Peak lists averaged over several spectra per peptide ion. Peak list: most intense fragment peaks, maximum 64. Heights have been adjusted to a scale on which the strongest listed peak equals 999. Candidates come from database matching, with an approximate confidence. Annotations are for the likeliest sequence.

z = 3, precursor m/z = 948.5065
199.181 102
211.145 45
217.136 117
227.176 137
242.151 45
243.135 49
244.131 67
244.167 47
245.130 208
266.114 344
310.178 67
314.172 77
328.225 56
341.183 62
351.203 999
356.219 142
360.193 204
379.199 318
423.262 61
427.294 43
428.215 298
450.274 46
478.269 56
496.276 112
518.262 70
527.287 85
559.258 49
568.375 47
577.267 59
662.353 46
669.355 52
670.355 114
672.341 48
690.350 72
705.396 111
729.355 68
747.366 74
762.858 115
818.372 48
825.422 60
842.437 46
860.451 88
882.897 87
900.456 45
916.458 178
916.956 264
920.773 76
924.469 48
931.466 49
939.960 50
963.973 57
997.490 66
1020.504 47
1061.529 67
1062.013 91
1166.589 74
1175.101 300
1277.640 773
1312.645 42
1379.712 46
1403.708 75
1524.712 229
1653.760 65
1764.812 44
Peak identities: y2 = 310.178; y3 = 423.262; y13^2+ = 762.858; y14-18^2+ = 818.372; y15-17^2+ = 882.897; y8 = 924.469; y17^2+ = 997.490; y9 = 1061.529; y18^2+ = 1062.013; y20-17^2+ = 1166.589; y20^2+ = 1175.101; y11 = 1312.645; y13 = 1524.712; y14 = 1653.760; y15-17 = 1764.812
Assignment: PRLKILEVLQEPDNHHVSAEDLYK, 90%
Theoretical neutral mass: 2842.4977 Da
Bond coverage: 10 of 23
Protein match: Ferric uptake regulation protein (fur, P0A9A9)
Order not fixed by the main ion series: P1-K4, V8-Q10, P12-D13, N14-H15, V17-D21, Y23-K24

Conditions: Organism of origin: Escherichia coli. Fragmentation type: HCD.